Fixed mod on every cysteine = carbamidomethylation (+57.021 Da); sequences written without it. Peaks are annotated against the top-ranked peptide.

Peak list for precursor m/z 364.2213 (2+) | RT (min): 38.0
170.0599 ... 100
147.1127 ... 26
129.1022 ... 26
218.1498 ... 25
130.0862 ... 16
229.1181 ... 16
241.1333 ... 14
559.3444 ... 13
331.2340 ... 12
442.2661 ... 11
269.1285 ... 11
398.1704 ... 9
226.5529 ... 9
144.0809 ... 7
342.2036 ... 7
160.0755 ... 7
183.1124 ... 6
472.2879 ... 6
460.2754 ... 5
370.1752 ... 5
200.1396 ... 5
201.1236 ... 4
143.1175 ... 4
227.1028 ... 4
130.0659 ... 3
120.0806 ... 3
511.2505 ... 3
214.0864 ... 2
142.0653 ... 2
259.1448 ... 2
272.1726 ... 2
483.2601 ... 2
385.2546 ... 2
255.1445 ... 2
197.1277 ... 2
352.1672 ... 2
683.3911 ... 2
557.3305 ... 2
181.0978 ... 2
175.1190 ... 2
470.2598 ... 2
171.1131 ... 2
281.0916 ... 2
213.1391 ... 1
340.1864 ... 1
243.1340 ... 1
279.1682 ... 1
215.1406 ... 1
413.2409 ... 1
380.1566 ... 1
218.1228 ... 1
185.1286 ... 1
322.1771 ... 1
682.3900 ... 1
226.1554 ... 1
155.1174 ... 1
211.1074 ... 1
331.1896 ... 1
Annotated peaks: y1 = 147.11; y2 = 218.15; y3 = 331.23; y4 = 460.28; y5 = 557.33; y5^2+ = 279.17; b2 = 171.11; y1-H2O = 129.10; y1-NH3 = 130.09; y2-H2O = 200.14; y2-NH3 = 201.12; y4-H2O = 442.27; a2 = 143.12; int LPE-H2O = 322.18; int LPE = 340.19
Proposed peptides:
1) GLPELAK [0.99]
Molecular formula: C33H58N8O10
Precursor error: +0.6 ppm
Explained intensity: 35%
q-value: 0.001
Organism: Fervidobacterium pennivorans

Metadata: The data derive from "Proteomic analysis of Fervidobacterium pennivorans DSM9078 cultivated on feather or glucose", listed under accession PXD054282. The origin of the sample is Fervidobacterium pennivorans DSM 9078. The study asks which enzymes the thermophilic anaerobe Fervidobacterium pennivorans DSM 9078 uses to degrade chicken feather keratin. Cells were grown with feather or glucose as the sole carbon source, and both the cellular proteome and the exoproteome were analysed by label-free shotgun proteomics. Sample details: strain: DSM 9078; genome: CP003260. The digestion used trypsin. Spectra from Orbitrap Exploris 480.